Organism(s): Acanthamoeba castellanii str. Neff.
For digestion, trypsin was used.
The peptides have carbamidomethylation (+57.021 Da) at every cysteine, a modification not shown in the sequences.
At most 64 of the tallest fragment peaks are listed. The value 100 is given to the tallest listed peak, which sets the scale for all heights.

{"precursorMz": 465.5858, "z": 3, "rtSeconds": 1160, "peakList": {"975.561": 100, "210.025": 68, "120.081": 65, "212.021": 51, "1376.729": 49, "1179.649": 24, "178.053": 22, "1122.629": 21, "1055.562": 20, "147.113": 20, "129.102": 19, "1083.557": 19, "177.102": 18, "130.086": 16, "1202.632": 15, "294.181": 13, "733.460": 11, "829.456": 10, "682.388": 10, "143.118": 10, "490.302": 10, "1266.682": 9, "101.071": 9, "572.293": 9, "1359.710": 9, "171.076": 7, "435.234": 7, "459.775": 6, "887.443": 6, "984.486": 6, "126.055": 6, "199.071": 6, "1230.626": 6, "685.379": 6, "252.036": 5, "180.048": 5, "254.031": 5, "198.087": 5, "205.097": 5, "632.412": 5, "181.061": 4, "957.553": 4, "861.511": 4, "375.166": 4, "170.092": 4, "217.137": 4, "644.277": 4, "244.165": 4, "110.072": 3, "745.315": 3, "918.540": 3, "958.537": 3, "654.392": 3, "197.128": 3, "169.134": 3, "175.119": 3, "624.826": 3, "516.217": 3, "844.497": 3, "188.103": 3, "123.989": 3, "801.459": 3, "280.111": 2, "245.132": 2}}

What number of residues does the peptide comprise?
Length: 13 residues.

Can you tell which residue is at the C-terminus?
That is lysine (K).

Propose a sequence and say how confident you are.
#1 QSGFGGQTK(me)PVFK (high)

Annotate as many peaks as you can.
101.071 [a1]; 120.081 [immonium F]; 129.102 [y1-H2O]; 130.086 [y1-NH3]; 147.113 [y1]; 177.102 [int(GF-CO)]; 188.103 [a2]; 197.128 [y3(2+)]; 198.087 [b2-H2O]; 199.071 [b2-NH3]; 205.097 [int(GF)]; 244.165 [int(TK(me))]; 294.181 [y2]; 459.775 [y8(2+)]; 490.302 [y4]; 516.217 [b6-H2O]; 624.826 [b12(2+)]; 632.412 [y5]; 644.277 [b7-H2O]; 733.460 [y6]; 844.497 [y7-NH3]; 861.511 [y7]; 887.443 [b9-H2O]; 918.540 [y8]; 957.553 [y9-H2O]; 958.537 [y9-NH3]; 975.561 [y9]; 984.486 [b10-H2O]; 1083.557 [b11-H2O]; 1122.629 [y10]; 1179.649 [y11]; 1230.626 [b12-H2O]; 1266.682 [y12]

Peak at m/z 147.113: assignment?
The signal at m/z 147.113 is annotated y1: the last residue (K), charge 1+.

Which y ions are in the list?
y1, y2, y3, y4, y5, y6, y7, y8, y9, y10, y11 and y12.